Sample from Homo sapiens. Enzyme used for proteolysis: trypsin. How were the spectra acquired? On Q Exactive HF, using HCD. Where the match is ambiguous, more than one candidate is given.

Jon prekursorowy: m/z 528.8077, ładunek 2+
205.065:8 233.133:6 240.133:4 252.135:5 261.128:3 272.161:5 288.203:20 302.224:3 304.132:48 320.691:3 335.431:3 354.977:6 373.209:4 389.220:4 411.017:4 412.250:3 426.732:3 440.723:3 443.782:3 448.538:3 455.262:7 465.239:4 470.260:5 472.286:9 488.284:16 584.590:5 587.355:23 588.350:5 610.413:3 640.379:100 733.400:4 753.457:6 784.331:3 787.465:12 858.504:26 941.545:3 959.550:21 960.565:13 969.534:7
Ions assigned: 288.203 = y2 +IR; 488.284 = y4 +AE; 587.355 = y5 +V; 787.465 = y6 +K[+72.0211]; 858.504 = y7 +A; 959.550 = y8 +T; 470.260 = b4; 320.691 = b6^2 +VA; 941.545 = y8-H2O; 252.135 = b3-H2O; 272.161 = int(AK[+72.0211]); 373.209 = int(TAK[+72.0211])
Top candidate: PTAK[+72.0211]VAEIR (0.90)
Modified residues: lactylation on K4 | Share of listed intensity explained: 35% | Species: Homo sapiens | Precursor neutral mass: 1055.601 Da